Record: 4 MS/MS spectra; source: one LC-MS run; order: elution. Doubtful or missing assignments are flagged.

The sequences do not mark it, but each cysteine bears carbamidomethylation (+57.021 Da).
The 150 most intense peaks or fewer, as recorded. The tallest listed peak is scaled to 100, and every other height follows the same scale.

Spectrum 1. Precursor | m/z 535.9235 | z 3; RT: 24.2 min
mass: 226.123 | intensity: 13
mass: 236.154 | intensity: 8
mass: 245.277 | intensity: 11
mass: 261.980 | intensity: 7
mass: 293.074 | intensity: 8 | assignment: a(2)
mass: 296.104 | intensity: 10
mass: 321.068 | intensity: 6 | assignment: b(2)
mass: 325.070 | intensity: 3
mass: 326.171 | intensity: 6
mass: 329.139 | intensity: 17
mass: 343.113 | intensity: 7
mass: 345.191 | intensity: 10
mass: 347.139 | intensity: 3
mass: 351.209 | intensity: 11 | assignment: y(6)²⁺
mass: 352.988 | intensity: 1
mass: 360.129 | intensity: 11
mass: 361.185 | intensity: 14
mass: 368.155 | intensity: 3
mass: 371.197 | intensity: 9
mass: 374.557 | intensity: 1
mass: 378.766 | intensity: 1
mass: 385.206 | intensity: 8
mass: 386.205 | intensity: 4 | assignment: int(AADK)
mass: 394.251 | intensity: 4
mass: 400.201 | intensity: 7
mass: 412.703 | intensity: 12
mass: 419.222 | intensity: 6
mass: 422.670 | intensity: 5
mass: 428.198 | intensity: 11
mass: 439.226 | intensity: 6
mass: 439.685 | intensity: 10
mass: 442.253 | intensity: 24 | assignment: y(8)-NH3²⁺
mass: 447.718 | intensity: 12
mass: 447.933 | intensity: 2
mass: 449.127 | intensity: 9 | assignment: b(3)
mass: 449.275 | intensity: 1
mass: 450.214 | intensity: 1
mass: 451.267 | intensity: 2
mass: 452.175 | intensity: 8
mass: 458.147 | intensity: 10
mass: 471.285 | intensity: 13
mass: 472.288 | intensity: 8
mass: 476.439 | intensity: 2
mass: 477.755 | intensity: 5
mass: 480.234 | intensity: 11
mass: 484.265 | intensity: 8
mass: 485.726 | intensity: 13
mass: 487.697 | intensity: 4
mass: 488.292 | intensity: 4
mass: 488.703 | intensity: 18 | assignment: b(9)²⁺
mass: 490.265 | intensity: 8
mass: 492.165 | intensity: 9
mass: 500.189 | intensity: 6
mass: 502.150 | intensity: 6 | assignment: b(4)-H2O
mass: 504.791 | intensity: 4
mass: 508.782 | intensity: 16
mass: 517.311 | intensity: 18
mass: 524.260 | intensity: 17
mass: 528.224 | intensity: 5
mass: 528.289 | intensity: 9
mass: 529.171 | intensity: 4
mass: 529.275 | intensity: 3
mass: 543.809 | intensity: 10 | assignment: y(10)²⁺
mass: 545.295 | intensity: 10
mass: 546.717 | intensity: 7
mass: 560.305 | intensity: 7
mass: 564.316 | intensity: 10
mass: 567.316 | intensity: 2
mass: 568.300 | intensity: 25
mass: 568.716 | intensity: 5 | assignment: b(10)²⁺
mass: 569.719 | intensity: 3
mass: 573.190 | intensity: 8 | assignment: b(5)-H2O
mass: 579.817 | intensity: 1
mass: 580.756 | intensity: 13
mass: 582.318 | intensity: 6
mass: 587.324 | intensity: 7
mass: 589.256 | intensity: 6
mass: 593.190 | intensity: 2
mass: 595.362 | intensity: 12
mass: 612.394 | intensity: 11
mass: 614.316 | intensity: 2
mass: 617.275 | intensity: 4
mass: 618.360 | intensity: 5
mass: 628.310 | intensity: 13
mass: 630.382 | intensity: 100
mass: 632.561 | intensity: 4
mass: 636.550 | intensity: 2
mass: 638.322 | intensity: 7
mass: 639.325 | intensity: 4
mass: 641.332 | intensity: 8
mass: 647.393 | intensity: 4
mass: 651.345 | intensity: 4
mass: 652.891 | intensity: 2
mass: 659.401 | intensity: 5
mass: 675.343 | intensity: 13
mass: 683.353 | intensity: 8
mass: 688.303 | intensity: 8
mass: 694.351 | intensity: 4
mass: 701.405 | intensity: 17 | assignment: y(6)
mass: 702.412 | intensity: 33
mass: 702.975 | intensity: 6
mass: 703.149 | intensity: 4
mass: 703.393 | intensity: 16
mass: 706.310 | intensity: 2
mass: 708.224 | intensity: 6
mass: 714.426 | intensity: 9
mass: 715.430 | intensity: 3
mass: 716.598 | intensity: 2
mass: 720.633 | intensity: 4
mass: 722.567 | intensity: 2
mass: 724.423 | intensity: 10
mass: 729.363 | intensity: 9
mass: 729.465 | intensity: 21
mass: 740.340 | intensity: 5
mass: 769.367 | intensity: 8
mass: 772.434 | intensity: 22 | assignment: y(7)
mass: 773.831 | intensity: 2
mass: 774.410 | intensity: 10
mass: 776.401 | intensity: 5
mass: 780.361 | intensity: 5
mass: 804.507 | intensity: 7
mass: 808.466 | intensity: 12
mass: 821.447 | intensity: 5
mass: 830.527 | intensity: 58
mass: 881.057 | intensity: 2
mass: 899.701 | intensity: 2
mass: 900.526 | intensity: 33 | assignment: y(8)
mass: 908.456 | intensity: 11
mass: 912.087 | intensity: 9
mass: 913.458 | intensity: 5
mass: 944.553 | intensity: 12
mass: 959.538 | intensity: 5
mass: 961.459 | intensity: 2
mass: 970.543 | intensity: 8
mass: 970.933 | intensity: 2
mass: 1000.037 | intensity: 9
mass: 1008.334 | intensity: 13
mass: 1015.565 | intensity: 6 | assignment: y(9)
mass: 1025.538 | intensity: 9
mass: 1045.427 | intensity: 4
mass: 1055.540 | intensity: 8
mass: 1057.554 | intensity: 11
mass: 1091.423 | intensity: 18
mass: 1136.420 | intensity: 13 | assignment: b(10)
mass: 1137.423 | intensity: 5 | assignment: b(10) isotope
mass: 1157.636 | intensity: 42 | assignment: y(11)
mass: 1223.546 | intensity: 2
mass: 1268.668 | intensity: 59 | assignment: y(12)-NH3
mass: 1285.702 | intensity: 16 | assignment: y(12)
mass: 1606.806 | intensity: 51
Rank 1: CCQAADKAACLLPK (very strong, 99%)
Formula: C65H112N20O21S3 | Calculated monoisotopic mass: 1604.7473 Da | Share of listed intensity explained: 22%

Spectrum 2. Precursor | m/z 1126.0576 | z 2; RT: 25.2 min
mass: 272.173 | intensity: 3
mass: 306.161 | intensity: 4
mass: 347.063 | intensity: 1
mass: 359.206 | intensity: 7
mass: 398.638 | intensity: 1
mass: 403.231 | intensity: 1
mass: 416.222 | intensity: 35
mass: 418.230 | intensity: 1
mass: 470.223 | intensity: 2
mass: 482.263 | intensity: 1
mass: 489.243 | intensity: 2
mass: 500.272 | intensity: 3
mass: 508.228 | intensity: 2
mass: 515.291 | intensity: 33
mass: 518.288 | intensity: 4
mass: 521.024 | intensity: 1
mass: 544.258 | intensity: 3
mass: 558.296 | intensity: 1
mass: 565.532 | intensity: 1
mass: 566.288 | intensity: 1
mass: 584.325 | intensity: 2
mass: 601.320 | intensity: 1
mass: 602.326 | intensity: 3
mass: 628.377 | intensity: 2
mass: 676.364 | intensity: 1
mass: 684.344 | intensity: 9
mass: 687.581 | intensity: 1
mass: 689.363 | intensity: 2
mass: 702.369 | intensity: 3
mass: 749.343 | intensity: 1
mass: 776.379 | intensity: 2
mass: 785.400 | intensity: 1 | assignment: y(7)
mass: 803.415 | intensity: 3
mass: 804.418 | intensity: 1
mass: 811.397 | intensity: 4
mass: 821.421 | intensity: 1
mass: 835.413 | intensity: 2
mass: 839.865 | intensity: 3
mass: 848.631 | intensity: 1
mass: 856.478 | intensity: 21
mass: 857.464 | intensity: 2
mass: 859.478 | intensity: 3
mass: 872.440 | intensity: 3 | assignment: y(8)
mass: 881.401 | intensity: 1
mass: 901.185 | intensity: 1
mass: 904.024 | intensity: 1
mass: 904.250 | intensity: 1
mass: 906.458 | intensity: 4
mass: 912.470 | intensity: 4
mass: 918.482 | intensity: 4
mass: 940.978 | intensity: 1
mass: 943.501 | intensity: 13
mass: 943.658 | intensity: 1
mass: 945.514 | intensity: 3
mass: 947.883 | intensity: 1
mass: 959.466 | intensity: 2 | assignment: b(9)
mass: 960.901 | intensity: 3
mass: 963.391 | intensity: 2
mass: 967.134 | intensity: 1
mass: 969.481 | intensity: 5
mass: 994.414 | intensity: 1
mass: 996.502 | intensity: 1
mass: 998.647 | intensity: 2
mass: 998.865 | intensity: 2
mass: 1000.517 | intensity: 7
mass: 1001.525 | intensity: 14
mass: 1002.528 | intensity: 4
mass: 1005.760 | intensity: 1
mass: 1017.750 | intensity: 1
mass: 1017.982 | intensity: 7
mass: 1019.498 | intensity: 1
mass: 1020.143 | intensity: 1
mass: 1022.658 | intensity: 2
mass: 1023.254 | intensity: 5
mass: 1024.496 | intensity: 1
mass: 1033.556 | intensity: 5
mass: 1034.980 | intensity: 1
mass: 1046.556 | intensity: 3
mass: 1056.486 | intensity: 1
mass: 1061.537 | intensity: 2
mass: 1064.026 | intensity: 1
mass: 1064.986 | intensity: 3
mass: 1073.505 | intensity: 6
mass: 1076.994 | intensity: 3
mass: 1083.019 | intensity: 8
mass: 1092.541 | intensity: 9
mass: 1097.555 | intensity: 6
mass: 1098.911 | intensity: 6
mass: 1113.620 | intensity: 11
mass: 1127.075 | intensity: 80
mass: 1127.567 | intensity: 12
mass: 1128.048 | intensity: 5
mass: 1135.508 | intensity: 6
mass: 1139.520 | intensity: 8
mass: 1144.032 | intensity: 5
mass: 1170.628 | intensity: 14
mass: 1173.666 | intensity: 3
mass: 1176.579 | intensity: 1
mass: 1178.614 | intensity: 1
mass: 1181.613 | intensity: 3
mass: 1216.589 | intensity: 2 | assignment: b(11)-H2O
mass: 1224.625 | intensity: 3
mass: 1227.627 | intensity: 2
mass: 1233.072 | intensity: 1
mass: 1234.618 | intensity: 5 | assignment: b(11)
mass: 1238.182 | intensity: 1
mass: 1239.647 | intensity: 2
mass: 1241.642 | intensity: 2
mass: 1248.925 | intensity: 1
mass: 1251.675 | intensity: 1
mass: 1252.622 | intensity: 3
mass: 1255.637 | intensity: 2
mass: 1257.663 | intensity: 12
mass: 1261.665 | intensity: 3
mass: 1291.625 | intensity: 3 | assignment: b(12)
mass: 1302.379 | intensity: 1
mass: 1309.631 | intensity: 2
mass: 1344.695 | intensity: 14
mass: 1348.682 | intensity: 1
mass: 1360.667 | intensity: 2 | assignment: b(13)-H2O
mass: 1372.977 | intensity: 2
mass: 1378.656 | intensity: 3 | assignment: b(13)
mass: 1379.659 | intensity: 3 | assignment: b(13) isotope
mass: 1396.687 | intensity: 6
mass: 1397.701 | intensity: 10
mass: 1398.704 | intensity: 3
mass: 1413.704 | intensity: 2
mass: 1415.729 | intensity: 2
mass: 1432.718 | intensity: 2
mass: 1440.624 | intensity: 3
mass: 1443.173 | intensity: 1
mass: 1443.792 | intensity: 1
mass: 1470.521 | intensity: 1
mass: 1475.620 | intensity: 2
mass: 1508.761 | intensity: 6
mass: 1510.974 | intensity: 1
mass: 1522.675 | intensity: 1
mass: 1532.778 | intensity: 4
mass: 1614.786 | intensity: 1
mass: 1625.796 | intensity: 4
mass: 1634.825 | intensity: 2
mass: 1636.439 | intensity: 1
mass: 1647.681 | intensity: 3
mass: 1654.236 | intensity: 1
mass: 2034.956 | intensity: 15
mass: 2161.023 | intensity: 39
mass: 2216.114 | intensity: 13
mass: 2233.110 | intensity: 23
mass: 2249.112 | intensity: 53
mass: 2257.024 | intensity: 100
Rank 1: GTPPFSVSWFKGSSELVPGDR as its M+1 isotope (very weak, 15%); alternatively HLQSHDKLRPFGCPVGGCGK as its M+1 isotope (very weak, 15%)
The evidence is split between these peptides.

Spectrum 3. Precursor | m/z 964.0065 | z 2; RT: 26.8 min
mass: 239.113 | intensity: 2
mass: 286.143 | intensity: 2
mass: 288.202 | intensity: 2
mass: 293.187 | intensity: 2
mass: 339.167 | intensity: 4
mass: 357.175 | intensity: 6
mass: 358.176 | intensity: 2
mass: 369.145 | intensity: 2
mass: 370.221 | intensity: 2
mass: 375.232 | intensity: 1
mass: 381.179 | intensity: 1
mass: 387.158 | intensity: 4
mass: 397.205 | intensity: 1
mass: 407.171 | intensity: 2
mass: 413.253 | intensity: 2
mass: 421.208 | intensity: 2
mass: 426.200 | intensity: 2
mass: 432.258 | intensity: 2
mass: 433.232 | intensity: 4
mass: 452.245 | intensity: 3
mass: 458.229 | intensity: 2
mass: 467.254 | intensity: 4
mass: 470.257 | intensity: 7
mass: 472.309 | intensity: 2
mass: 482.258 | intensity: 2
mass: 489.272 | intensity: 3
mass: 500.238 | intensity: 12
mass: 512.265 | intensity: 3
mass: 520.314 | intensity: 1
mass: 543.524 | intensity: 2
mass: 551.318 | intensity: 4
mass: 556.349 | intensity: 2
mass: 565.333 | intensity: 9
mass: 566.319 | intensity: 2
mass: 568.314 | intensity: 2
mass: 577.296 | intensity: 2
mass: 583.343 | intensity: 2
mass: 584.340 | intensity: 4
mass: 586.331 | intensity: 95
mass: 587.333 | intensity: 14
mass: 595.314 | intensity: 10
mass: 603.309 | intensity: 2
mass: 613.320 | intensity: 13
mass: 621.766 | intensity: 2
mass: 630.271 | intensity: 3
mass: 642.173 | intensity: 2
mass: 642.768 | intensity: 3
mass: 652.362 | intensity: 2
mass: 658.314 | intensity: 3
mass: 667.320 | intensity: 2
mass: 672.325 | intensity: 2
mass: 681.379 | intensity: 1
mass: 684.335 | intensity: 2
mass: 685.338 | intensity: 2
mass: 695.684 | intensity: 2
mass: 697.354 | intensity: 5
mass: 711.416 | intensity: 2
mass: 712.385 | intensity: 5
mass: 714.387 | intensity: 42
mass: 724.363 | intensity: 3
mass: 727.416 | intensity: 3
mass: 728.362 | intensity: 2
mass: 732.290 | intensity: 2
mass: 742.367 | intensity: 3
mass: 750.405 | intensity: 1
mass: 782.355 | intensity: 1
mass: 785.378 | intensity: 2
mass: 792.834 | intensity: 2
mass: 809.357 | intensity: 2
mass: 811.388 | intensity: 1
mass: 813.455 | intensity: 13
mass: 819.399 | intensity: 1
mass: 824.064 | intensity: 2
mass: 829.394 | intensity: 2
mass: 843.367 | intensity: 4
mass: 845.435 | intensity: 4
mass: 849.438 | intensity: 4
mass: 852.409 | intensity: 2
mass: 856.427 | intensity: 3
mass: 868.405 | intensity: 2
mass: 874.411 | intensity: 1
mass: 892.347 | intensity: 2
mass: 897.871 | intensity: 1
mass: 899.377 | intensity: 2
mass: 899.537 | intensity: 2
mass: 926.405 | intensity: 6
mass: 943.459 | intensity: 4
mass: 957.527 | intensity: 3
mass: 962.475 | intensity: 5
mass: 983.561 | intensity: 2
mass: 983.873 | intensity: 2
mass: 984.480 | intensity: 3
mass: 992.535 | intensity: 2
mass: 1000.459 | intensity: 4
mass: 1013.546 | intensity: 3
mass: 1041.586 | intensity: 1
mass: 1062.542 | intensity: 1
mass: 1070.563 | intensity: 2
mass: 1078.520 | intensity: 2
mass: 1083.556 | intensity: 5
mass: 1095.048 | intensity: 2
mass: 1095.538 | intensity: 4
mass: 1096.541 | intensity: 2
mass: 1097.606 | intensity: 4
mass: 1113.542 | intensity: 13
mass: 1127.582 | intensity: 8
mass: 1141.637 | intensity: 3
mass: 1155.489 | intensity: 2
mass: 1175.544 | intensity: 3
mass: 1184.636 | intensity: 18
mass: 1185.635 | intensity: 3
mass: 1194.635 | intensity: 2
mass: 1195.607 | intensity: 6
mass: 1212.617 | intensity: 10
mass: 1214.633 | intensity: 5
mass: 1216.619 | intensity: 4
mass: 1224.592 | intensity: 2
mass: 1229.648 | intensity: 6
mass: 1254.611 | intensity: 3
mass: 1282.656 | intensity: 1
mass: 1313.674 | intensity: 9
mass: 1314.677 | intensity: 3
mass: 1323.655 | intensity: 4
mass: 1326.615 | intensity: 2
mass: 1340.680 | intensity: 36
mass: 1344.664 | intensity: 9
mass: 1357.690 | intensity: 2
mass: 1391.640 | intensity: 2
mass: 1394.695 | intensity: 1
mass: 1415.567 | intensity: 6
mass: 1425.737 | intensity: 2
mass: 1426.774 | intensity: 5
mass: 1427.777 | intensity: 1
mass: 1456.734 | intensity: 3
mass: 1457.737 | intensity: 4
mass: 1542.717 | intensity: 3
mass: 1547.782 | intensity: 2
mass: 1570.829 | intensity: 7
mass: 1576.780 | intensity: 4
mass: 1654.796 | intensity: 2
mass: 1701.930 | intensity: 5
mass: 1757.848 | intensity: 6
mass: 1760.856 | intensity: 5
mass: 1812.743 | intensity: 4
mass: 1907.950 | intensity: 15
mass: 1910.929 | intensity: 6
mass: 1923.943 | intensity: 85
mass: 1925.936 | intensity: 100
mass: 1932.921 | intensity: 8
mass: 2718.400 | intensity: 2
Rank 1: no peptide assigned

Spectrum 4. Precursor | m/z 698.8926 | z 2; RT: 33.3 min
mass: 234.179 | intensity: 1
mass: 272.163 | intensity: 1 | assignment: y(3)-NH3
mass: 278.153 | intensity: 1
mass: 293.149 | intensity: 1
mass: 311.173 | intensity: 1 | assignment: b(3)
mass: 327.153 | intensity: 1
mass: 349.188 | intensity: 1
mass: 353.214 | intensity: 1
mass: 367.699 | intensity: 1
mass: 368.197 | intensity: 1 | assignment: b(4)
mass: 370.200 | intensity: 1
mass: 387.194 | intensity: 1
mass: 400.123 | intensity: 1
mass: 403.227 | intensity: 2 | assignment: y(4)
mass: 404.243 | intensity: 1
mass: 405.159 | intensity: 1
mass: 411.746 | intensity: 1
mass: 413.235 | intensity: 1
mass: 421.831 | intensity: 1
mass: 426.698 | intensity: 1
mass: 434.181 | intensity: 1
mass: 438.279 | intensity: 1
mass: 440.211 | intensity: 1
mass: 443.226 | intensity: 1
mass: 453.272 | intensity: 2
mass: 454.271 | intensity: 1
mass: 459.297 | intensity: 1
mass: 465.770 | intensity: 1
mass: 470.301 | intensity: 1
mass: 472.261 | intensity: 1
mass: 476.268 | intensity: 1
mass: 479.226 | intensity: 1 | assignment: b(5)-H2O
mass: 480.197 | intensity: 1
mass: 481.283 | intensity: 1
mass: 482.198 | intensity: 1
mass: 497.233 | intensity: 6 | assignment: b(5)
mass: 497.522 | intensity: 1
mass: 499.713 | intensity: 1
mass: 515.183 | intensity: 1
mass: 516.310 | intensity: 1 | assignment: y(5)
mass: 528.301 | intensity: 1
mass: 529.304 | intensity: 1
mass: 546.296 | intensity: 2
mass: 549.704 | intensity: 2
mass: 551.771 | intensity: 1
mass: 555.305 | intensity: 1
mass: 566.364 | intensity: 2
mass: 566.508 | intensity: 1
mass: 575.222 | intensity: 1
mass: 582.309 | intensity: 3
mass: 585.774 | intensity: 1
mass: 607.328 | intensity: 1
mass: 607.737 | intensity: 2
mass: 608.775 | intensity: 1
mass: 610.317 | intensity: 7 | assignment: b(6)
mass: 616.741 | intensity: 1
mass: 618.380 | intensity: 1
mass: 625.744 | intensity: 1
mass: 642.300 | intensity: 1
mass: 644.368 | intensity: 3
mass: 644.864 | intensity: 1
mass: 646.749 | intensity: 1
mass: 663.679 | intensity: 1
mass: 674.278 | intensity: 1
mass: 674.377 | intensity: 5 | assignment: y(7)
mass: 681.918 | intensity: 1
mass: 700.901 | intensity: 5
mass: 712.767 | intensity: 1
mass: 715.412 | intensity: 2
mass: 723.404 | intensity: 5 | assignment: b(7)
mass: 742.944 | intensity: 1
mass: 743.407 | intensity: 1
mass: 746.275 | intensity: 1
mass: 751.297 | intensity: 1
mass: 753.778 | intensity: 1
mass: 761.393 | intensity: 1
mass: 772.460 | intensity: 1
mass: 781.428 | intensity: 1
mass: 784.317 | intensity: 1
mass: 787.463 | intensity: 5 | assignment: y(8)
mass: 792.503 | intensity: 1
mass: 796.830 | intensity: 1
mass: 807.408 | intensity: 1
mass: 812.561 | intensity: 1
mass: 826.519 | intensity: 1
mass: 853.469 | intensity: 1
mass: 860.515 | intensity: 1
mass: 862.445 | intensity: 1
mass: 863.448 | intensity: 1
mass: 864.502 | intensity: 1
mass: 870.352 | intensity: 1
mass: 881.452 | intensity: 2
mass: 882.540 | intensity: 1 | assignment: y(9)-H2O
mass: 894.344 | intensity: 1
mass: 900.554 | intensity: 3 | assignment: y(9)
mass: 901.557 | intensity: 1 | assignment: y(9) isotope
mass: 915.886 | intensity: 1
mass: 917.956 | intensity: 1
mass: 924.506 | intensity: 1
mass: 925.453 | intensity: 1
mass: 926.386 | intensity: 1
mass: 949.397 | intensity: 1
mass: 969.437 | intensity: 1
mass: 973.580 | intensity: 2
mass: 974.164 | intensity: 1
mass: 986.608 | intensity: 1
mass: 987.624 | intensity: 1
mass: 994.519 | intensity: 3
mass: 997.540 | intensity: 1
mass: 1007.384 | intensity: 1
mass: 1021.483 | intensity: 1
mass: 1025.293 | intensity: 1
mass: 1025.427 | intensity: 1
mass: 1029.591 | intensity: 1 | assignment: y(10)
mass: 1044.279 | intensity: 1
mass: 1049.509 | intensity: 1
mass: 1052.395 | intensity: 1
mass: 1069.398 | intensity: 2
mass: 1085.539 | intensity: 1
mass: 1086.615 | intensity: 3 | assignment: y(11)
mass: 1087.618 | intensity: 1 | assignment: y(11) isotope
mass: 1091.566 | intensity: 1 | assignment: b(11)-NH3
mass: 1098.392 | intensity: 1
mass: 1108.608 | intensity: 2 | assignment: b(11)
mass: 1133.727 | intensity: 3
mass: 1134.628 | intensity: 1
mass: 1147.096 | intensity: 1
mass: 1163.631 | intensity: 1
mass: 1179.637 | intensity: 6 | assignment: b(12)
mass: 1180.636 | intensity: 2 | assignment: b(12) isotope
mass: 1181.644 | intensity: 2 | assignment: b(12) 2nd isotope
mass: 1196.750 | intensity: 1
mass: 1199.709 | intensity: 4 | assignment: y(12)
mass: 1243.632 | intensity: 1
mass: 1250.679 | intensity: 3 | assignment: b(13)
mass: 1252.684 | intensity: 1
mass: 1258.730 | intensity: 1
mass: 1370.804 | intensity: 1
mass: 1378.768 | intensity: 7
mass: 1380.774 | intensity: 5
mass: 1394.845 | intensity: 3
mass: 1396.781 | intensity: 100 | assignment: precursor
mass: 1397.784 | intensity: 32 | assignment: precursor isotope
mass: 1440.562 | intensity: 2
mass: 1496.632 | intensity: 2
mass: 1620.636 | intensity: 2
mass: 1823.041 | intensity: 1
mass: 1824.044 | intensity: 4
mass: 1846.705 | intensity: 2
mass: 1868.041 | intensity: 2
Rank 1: QS[Dehydrated]LGELIGTLNAAK (strong, 85%)
Formula: C61H105N17O20 | Calculated monoisotopic mass: 1395.7722 Da | Share of listed intensity explained: 59%

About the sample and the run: The sample was prepared from Homo sapiens. The digest was prepared with trypsin. The instrument used was maXis.